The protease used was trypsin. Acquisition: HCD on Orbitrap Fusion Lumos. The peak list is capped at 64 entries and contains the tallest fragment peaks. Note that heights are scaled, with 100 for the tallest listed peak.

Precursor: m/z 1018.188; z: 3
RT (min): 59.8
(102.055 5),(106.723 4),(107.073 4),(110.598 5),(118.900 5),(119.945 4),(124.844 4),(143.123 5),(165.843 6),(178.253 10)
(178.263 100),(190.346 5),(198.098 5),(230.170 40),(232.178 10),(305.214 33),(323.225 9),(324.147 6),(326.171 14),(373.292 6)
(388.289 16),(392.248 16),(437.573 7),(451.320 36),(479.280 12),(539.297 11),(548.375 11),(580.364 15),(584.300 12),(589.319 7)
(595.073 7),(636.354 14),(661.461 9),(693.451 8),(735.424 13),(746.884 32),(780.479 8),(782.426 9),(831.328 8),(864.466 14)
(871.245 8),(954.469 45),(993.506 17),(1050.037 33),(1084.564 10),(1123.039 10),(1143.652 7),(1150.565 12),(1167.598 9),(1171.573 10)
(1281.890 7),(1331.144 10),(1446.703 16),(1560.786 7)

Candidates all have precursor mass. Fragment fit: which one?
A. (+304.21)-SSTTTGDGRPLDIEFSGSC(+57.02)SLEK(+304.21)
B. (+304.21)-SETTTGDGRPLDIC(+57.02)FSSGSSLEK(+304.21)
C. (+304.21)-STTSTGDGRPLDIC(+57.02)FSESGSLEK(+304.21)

A. Matched b and y ions by option: 15 for A, 6 for B and 13 for C.

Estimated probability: 0.99
Peak identities:
m/z 102.06: imm(E)
m/z 305.21: cleaved tag
m/z 326.17: int(PLD)
m/z 392.25: b1
m/z 451.32: y1
m/z 479.28: b2
m/z 580.36: y2
m/z 584.30: b9^2+
m/z 693.45: y3
m/z 746.88: b12^2+
m/z 780.48: y4
m/z 782.43: b5
m/z 954.47: b7
m/z 1050.04: y16^2+
m/z 1084.56: y7
m/z 1150.57: b9-17
m/z 1167.60: b9
m/z 1331.14: y22^2+
m/z 1560.79: y11